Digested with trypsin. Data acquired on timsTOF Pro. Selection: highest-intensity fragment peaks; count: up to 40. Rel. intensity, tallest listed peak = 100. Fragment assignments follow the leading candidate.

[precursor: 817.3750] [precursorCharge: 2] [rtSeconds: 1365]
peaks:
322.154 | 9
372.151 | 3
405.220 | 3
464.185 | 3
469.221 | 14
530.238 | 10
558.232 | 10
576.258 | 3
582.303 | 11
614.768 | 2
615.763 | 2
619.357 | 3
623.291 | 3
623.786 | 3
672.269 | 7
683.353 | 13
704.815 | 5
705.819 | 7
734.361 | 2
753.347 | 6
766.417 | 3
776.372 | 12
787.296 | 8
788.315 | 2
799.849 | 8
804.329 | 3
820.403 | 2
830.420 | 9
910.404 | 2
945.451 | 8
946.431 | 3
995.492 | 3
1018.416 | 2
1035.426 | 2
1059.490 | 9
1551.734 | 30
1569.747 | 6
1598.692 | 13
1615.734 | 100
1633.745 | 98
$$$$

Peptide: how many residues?
12 residues long.

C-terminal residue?
Arginine [R].

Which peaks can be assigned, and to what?
1633.745 [p] | 469.221 [y3] | 683.353 [y5] | 582.303 [y4] | 558.232 [b4-NH3] | 830.420 [y6] | 322.154 [y2] | 1059.490 [y8] | 945.451 [y7] | 787.296 [b6-NH3] | 753.347 [y11 2+] | 704.815 [y10 2+] | 623.291 [y9 2+] | 995.492 [y8-CH4SO] | 372.151 [b3-NH3] | 804.329 [b6] | 619.357 [y5-CH4SO] | 405.220 [y3-CH4SO] | 1035.426 [b8-NH3]

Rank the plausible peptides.
- QPYWNDFTLFM[Oxidation]R - 0.99

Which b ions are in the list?
b6.